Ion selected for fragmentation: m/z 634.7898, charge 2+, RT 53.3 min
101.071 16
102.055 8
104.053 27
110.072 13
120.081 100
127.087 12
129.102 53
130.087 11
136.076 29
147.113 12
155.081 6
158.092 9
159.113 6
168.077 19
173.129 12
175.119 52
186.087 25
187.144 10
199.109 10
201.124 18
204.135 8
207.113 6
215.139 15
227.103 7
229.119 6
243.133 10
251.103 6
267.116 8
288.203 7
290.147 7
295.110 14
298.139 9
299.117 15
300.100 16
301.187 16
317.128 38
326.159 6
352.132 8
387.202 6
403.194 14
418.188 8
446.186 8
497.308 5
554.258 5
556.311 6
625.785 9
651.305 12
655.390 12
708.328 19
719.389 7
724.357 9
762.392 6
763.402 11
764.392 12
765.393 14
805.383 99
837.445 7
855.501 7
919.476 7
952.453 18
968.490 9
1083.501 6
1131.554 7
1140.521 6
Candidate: QGMFPGPYTDR (confidence 0.99)
Modifications: none | Calculated monoisotopic mass: 1267.5656 Da | Precursor error: -0.4 ppm | Bond coverage: 9 of 10 | Source protein: UBA domain-containing protein (DPMN_011026, A0A9D4MZT0) | Organism: Dreissena polymorpha
Assignments: 175.119 = y1, 290.147 = y2, 554.258 = y4, 651.305 = y5, 326.159 = y5++, 708.328 = y6, 805.383 = y7, 403.194 = y7++, 952.453 = y8, 1083.501 = y9, 1140.521 = y10, 186.087 = b2, 317.128 = b3, 168.077 = b2-H2O, 299.117 = b3-H2O, 300.100 = b3-NH3, 446.186 = b4-H2O, 101.071 = a1, 158.092 = a2, 625.785 = prec-H2O++, 127.087 = internal-PG-CO, 155.081 = internal-PG, 104.053 = immonium M, 120.081 = immonium F, 136.076 = immonium Y

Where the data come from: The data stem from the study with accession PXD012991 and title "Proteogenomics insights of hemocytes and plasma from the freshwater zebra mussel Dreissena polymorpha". The biological material was derived from Dreissena polymorpha. Proteogenomic study of zebra mussel hemolymph combining RNA-seq-derived protein databases with shotgun proteomics to discover immune proteins in hemocytes and plasma. Four hemolymph-derived protein samples were analysed. Enzyme: trypsin. Measured on Q Exactive.